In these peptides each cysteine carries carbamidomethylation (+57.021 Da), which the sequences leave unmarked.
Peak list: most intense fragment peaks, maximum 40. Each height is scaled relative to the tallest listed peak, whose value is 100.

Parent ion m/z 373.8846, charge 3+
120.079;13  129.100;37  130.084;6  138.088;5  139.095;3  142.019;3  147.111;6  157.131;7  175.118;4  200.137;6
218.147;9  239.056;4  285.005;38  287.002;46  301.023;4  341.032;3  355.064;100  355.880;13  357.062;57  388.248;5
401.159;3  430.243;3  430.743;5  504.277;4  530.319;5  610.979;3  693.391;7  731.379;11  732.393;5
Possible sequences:
- LFKDLDGIAK (very high)
Mods: none; Theoretical neutral mass: 1118.6336 Da; Intensity explained: 25%; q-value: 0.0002
Annotation: 120.079 -> Imm-F | 129.100 -> y1-H2O | 130.084 -> y1-NH3 | 147.111 -> y1 | 200.137 -> y2-H2O | 218.147 -> y2 | 388.248 -> y4 | 430.243 -> y8++ | 504.277 -> b4 | 731.379 -> y7 | 732.393 -> b6

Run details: The sample comes from Arabidopsis thaliana. Protease for the digest: trypsin. The instrument in this experiment was Orbitrap Exploris 480; ions were fragmented by HCD.